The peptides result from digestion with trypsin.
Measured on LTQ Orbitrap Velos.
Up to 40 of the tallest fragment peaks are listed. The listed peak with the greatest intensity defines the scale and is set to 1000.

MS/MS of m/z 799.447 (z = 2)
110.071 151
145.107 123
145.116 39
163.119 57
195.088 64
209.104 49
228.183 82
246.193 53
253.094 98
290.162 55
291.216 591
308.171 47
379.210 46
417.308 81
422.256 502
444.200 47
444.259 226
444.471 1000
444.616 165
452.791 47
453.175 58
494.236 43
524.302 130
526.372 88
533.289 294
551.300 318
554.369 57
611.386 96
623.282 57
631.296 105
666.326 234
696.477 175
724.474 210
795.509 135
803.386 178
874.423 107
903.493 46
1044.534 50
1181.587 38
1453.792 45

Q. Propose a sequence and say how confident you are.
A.
1. (itraq4)-K(itraq4)HGLAHDEMK(itraq4) | firm

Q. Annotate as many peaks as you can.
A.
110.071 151 imm. H
145.107 123 whole tag
145.116 39 unassigned
163.119 57 unassigned
195.088 64 HG internal
209.104 49 AH internal
228.183 82 unassigned
246.193 53 unassigned
253.094 98 HD internal
290.162 55 unassigned
291.216 591 y1
308.171 47 HGL internal
379.210 46 HGLA internal
417.308 81 b1
422.256 502 y2
444.200 47 unassigned
444.259 226 unassigned
444.471 1000 unassigned
444.616 165 unassigned
452.791 47 unassigned
453.175 58 AHDE internal
494.236 43 unassigned
524.302 130 b7^2
526.372 88 a2
533.289 294 y3-18
551.300 318 y3
554.369 57 b2
611.386 96 b3
623.282 57 unassigned
631.296 105 unassigned
666.326 234 y4
696.477 175 a4
724.474 210 b4
795.509 135 b5
803.386 178 y5
874.423 107 y6
903.493 46 unassigned
1044.534 50 y8
1181.587 38 y9
1453.792 45 unassigned

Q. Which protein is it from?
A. Thyroid hormone receptor-associated protein 3 (THRAP3, Q9Y2W1), residues 688 to 697.

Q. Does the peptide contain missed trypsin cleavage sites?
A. 1; cleavage was missed after K1.

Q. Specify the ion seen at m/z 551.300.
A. Peak at m/z 551.300, assigned y3: the last 3 residues (EMK), charge 1+.